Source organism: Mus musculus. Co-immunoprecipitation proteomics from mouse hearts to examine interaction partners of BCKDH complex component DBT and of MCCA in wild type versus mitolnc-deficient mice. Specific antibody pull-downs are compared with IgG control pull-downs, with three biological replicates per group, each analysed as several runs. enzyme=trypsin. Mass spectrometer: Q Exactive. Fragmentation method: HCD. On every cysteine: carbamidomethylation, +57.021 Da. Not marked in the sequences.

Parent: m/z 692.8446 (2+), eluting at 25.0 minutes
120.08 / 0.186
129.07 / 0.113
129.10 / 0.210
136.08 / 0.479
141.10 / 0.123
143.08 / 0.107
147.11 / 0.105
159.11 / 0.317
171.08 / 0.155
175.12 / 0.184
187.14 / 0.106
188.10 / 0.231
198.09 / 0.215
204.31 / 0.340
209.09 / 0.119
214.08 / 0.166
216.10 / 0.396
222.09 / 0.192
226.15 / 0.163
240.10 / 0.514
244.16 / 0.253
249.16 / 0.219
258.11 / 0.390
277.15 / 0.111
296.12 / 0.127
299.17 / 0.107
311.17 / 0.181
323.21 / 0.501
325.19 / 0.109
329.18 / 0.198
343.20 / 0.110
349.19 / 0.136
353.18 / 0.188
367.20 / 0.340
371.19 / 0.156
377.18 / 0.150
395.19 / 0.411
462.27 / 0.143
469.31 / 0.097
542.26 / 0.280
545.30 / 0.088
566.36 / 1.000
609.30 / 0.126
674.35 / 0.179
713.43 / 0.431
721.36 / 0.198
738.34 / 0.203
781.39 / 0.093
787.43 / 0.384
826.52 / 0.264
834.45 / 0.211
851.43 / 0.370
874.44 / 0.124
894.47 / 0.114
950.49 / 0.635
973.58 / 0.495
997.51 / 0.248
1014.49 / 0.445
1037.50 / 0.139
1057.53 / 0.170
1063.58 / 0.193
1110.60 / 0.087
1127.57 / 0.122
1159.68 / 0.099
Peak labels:
129.07: a1
136.08: imm Y
175.12: y1
240.10: b2-H2O
258.11: b2
343.20: a3
353.18: b3-H2O
371.19: b3
462.27: y4
545.30: y5-CH4SO
609.30: y5
674.35: y6-CH4SO
738.34: y6
787.43: y7-CH4SO
851.43: y7
950.49: y8-CH4SO
1014.49: y8
1063.58: y9-CH4SO
1127.57: y9
Sequences that fit:
- [+42.0106]-NTLYLEM[+15.9949]SSLR, 80%
Measured neutral mass: 1383.675 Da